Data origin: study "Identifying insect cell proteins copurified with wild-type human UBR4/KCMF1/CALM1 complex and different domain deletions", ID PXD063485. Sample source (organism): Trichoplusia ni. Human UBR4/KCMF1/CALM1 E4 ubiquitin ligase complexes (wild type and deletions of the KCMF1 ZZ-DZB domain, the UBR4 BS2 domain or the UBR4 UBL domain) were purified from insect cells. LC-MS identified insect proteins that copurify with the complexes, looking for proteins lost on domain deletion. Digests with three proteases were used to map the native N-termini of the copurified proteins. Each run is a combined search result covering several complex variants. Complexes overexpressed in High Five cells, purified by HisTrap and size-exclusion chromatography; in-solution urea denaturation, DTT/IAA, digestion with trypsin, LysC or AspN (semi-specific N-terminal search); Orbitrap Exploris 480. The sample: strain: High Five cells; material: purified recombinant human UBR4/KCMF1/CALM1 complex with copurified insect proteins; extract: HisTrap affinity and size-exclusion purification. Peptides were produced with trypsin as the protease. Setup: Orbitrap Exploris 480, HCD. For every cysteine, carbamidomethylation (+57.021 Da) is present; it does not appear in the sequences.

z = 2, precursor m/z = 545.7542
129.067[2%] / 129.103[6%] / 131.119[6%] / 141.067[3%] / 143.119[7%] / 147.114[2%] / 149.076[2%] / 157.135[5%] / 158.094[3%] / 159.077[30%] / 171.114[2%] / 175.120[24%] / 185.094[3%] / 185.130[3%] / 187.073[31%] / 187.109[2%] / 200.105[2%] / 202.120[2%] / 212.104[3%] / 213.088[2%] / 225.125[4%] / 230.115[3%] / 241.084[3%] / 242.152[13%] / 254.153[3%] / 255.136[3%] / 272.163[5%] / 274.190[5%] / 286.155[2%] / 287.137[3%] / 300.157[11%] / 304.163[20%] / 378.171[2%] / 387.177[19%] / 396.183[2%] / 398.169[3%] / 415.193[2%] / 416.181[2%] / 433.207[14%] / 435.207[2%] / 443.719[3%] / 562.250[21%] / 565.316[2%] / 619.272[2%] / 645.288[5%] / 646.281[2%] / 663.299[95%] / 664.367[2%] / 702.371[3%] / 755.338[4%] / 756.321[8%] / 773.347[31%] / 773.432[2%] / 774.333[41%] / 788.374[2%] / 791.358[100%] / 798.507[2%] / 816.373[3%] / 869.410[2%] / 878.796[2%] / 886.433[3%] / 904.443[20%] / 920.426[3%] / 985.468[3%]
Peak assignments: 791.358 = y(6), 663.299 = y(5), 774.333 = y(6)-NH3, 773.347 = y(6)-H2O, 187.073 = b(2), 159.077 = a(2), 175.120 = y(1), 562.250 = y(4), 904.443 = y(7), 304.163 = y(2), 387.177 = y(6)-H2O++, 433.207 = y(3), 242.152 = int IQ, 300.157 = b(3), 272.163 = a(3), 157.135 = int AI-CO, 645.288 = y(5)-H2O, 158.094 = y(1)-NH3, 287.137 = y(2)-NH3, 230.115 = int QT, 886.433 = y(7)-H2O, 185.130 = int AI, 443.719 = y(7)-H2O++, 212.104 = int QT-H2O, 416.181 = y(3)-NH3, 286.155 = y(2)-H2O, 202.120 = int QT-CO, 415.193 = y(3)-H2O, 396.183 = y(6)++
What it could be:
  DAIQTEEER (near certain)
Mods: none; Calculated monoisotopic mass: 1089.4938 Da; Error: +0.0 ppm; Matched intensity: 83%; Taxon: Trichoplusia ni; Residues whose order the peaks leave open: D1-A2